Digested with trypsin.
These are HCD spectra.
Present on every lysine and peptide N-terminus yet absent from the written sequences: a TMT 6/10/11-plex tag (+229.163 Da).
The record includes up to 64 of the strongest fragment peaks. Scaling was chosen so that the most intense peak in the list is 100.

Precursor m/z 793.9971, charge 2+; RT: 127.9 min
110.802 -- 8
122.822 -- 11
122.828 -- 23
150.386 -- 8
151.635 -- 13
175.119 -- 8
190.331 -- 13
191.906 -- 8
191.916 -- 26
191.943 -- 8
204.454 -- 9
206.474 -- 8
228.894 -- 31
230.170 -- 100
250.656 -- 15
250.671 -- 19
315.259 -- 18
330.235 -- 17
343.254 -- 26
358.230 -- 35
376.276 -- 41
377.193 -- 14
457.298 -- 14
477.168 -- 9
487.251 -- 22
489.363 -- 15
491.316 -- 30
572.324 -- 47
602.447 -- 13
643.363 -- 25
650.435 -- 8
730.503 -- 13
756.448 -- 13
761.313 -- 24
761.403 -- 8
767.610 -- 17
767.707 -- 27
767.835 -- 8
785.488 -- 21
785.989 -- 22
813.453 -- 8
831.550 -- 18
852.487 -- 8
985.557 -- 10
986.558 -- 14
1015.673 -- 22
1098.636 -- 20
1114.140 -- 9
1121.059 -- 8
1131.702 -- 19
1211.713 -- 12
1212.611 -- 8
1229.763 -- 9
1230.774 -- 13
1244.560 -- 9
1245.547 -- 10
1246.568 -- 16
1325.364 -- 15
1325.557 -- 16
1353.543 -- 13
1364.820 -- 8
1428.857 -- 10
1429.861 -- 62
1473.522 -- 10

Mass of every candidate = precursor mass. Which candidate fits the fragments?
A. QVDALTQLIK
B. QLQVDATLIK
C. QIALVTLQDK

The answer is A.

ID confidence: very high
Peak assignments:
y1	376.28
y2	489.36
y3	602.45
y4	730.50
y5	831.55
y7	1015.67
y9	1229.76
b1	358.23
b2	457.30
b3	572.32
b4	643.36
b5	756.45
b7	985.56
b8	1098.64
b9	1211.71
a1	330.24
p-NH3++	785.49
tag ion	230.17
p-NH3++ isotope	785.99
y9 isotope	1230.77